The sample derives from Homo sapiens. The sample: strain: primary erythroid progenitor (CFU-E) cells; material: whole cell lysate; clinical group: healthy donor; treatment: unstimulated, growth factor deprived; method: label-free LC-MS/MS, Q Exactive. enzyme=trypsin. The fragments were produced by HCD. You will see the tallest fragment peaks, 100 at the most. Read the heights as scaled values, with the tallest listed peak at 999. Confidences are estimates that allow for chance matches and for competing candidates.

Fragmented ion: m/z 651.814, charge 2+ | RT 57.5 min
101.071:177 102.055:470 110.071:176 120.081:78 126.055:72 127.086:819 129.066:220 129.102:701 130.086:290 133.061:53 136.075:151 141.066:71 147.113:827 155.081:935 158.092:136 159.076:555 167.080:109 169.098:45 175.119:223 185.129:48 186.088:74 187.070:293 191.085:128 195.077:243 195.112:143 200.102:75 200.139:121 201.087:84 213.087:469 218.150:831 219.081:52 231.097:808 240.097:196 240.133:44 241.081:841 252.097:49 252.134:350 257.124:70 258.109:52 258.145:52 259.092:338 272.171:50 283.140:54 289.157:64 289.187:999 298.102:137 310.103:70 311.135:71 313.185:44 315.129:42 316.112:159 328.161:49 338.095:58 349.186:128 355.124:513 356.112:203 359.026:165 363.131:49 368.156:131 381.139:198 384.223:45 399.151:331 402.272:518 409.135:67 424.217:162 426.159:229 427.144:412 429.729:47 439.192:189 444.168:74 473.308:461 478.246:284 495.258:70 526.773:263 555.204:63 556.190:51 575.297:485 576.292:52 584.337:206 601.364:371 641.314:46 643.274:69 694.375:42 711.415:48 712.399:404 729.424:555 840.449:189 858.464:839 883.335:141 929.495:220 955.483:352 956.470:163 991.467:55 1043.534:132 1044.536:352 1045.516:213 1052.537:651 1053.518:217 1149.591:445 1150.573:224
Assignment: EEN[Deamidated]AEQQALAAK
Match confidence: moderate, 80%
Other contenders: EENAEQQALAAK as its M+1 isotope (very low, 15%)
Deamidation and a 13C precursor both add about 1 Da.
Protein match: Structural maintenance of chromosomes protein 3 (SMC3, Q9UQE7) | Organism: Homo sapiens | Precursor neutral mass: 1301.613 Da
Labelled peaks under the best match: y1 (147.113) | y2 (218.150) | y3 (289.187) | y4 (402.272) | y5 (473.308) | y6 (601.364) | y7 (729.424) | y8 (858.464) | y9 (929.495) | y10 (1044.536) | b2 (259.092) | y1-H2O (129.102) | y1-NH3 (130.086) | y2-H2O (200.139) | y6-NH3 (584.337) | y7-NH3 (712.399) | y8-H2O (840.449) | b2-H2O (241.081) | b3-H2O (356.112) | b4-H2O (427.144) | b5-H2O (556.190) | b8-H2O (883.335) | a1 (102.055) | a2 (231.097) | internal N[Deamidated]A-CO (159.076) | internal AL (185.129) | internal N[Deamidated]A (187.070) | internal QA (200.102) | internal AE (201.087) | internal EQ-H2O (240.097) | internal QQ (257.124) | internal EQ (258.109) | internal EN[Deamidated]A-H2O (298.102) | internal QAL (313.185) | internal EN[Deamidated]A (316.112) | internal QQA (328.161) | internal QALA (384.223) | immonium Q (101.071)